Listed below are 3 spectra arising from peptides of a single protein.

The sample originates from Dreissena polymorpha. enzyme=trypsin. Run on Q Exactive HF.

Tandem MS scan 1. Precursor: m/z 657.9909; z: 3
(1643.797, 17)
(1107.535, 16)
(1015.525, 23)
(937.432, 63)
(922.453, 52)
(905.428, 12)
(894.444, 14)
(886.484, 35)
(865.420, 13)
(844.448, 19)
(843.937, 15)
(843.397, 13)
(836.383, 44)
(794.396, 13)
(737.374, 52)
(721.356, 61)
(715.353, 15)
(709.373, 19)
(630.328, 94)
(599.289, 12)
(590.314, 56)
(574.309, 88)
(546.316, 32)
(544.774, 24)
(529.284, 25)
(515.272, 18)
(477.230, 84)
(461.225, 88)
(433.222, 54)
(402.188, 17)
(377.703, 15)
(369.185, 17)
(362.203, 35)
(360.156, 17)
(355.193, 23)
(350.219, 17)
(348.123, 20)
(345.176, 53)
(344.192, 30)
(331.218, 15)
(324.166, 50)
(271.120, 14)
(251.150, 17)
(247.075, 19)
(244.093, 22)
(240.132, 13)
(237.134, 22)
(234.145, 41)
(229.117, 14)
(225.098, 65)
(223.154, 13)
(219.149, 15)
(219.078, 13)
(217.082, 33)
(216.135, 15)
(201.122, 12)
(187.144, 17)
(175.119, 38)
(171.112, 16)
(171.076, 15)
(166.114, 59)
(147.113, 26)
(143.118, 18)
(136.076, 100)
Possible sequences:
1) SHVHLYQGLTDMIDQSK (confident)
Assigned peaks: imm. Y (136.08), b4 (461.23), b5 (574.31), y4 (477.23), b2 (225.10), y8 (937.43), y6 (721.36), y5 (590.31), b7++ (433.22), y3-NH3 (345.18), b8 (922.45), b6 (737.37), b3 (324.17), y7 (836.38), y2 (234.15), y3 (362.20), int TD (217.08), a5 (546.32), y3-H2O (344.19), y1 (147.11), int HV (237.13), int DQ (244.09), int TDM (348.12), int DM (247.08), a6 (709.37), int GL-CO (143.12), int VHL (350.22), int HL (251.15), int DMI (360.16), y10 (1107.54), int GL (171.11), y2-H2O (216.14), int ID (229.12), int DM-CO (219.08), int HL-CO (223.15), b8-NH3 (905.43), int ID-CO (201.12)

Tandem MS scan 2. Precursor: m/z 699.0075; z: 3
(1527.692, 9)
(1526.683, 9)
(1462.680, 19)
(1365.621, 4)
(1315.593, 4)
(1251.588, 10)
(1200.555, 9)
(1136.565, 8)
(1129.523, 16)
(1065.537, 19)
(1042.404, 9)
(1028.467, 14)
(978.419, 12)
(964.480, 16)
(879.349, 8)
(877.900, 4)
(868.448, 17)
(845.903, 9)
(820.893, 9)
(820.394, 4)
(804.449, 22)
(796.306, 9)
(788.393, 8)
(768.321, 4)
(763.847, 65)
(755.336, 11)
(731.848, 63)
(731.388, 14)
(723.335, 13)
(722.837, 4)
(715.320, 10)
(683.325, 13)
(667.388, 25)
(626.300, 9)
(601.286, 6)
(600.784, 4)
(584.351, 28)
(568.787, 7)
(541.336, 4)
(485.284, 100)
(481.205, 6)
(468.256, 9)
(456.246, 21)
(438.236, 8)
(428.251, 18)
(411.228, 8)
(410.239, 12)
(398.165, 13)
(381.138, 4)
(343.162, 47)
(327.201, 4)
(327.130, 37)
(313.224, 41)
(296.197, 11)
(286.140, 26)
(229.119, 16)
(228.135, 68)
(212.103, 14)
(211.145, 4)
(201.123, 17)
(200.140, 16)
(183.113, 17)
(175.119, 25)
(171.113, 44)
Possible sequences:
1) LGGIDLPNDATC[+57.0215]HM[+15.9949]VPNVR (confident)
Assigned peaks: y4 (485.28), b3 (228.14), y13++ (763.85), y13-CH4SO++ (731.85), int GGID (343.16), b2 (171.11), int PND (327.13), y5 (584.35), int GID (286.14), y6-CH4SO (667.39), y1 (175.12), y7-CH4SO (804.45), b5 (456.25), y13-CH4SO (1462.68), a5 (428.25), int ID-CO (201.12), y7 (868.45), y8-CH4SO (964.48), a3 (200.14), int ID (229.12), y9 (1129.52), int PN (212.10), y6 (731.39), y12-CH4SO++ (683.33), int PNDA (398.17), int VPNV (410.24), y13-NH3++ (755.34), y11-CH4SO (1251.59), y12++ (715.32), y4-NH3 (468.26), y13 isotope (1527.69), y13 (1526.68), y10 (1200.56), y15-CH4SO++ (845.90), y10-CH4SO (1136.57), y14-CH4SO++ (788.39), b5-H2O (438.24), y10-CH4SO++ (568.79), y15++ (877.90), int LP (211.15), y10++ (600.78), y11 (1315.59), y14++ (820.39)

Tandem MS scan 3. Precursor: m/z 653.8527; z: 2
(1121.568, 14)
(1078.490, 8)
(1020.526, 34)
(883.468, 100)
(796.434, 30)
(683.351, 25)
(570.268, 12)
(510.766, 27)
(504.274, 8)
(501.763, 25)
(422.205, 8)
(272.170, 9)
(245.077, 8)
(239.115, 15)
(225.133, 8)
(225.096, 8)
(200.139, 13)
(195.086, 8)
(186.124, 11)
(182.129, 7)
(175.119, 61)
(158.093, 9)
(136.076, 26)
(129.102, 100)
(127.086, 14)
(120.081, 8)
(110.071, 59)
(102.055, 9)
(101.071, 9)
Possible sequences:
1) GKTHSLLMTYR (confident)
Assigned peaks: y7 (883.47), y1 (175.12), imm. H (110.07), y8 (1020.53), y6 (796.43), y8++ (510.77), imm. Y (136.08), y8-H2O++ (501.76), y5 (683.35), int TH (239.12), y9 (1121.57), y4 (570.27), b2 (186.12), y1-NH3 (158.09), int HS (225.10), y3-NH3 (422.21)

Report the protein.
Integrin beta (DPMN_058430, A0A9D4C1R3).

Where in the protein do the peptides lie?
GKTHSLLMTYR (107-117), LGGIDLPNDATCHMVPNVR (274-292), SHVHLYQGLTDMIDQSK (335-351).

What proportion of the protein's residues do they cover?
47 of 519 residues (9%).